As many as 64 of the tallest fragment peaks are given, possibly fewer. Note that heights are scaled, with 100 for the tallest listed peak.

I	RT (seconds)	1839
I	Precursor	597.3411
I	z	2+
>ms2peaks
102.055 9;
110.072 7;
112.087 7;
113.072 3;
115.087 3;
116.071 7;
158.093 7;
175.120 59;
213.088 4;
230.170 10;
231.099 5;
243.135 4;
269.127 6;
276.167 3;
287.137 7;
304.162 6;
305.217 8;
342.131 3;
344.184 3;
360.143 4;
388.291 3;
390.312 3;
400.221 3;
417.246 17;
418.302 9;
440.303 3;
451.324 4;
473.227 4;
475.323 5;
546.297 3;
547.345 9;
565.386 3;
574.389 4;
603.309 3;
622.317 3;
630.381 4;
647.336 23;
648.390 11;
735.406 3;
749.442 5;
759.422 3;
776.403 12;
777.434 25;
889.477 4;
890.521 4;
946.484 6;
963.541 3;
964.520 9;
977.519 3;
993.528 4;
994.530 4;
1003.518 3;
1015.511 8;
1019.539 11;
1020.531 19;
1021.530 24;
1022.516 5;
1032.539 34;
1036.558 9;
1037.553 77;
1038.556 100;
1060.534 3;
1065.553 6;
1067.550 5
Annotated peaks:
* 175.12 = y1+
* 304.16 = y2+
* 417.25 = y3+
* 546.30 = y4+
* 647.34 = y5+
* 418.30 = b1+
* 547.35 = b2+
* 648.39 = b3+
* 777.43 = b4+
* 890.52 = b5+
* 158.09 = y1-NH3+
* 287.14 = y2-NH3+
* 400.22 = y3-NH3+
* 630.38 = b3-H2O+
* 759.42 = b4-H2O+
* 749.44 = a4+
* 342.13 = internal ETE-H2O
* 344.18 = internal TEI
* 360.14 = internal ETE
* 473.23 = internal ETEI
* 102.06 = imm(E)
* 112.09 = imm(R-NH3)
* 305.22 = whole tag
First choice: [TMTpro]-LETEIER, 50%; [TMTpro]-LETELER, 50%
Leucine and isoleucine cannot be told apart here.

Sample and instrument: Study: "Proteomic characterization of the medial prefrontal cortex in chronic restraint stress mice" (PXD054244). The specimen is from Mus musculus. Recorded for this sample: material: medial prefrontal cortex. Proteins were subjected to digestion with trypsin. For these measurements the instrument was Orbitrap Fusion Lumos.